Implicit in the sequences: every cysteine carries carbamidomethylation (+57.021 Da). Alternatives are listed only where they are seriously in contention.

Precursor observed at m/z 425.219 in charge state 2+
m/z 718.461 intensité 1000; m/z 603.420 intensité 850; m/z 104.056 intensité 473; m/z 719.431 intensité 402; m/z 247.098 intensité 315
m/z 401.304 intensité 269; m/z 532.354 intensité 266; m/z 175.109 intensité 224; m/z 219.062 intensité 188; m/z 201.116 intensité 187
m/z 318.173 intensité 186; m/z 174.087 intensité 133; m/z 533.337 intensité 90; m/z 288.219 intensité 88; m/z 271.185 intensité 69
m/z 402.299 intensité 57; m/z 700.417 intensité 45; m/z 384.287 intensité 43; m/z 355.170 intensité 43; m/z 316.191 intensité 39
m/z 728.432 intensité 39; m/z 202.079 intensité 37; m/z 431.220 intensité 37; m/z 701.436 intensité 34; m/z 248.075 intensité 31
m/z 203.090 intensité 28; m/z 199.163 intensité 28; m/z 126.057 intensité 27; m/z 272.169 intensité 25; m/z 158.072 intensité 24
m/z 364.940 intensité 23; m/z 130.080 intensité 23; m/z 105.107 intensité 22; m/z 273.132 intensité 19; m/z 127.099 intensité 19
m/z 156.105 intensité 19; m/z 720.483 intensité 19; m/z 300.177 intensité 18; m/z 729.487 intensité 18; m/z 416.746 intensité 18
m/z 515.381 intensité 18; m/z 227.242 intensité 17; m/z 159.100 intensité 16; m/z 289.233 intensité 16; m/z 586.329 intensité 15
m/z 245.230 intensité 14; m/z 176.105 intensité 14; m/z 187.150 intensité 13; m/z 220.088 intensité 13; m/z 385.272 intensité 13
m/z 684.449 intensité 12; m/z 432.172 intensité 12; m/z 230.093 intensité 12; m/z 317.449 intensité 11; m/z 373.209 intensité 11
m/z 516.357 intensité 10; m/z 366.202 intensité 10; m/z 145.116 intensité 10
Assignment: MDAMLLR
Match confidence: 0.60
Observed mass: 848.423 Da
Peak assignments: 586.329: y5-NH3

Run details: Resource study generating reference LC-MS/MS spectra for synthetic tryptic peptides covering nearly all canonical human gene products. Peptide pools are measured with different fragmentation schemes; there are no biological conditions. Recorded for this sample: run type: standard. MS/MS fragmentation: HCD. These are synthetic peptides, not a digest.